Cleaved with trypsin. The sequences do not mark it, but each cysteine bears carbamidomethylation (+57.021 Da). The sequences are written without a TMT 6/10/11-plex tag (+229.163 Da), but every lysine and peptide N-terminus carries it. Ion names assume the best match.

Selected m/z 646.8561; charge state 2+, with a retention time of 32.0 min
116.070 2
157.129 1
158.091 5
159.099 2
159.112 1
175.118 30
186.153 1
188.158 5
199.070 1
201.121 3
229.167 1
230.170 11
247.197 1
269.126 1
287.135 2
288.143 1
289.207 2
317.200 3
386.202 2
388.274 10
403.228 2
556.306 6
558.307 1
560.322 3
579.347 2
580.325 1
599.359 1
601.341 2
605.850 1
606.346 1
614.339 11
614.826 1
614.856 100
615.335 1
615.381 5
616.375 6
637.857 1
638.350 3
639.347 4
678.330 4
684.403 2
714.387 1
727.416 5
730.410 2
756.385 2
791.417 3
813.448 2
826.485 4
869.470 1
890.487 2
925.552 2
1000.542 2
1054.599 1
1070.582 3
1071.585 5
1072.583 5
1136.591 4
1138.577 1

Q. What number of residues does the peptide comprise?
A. It has 9 residues.

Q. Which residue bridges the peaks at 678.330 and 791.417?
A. Subtraction gives 113.087, which matches the residue mass of leucine or isoleucine (L/I) (113.084).

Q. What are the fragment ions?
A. 175.118 y_1 | 403.228 y_3 | 615.381 y_5 | 730.410 y_6 | 317.200 b_1 | 678.330 b_4 | 791.417 b_5 | 890.487 b_6 | 158.091 y_1-NH3 | 287.135 y_2-NH3 | 386.202 y_3-NH3 | 813.448 y_7-CH4SO | 727.416 b_5-CH4SO | 826.485 b_6-CH4SO | 925.552 b_7-CH4SO | 1054.599 b_8-CH4SO | 289.207 a_1 | 388.274 a_2 | 614.856 precursor-CH4SO++ | 637.857 precursor-H2O++ | 638.350 precursor-NH3++ | 230.170 cleaved tag

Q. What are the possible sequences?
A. SVM(+15.99)DLVVER (0.99)

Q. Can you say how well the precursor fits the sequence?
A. The deviation from the calculated m/z of 646.8577 is -2.5 ppm.

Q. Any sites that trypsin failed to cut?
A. None were missed.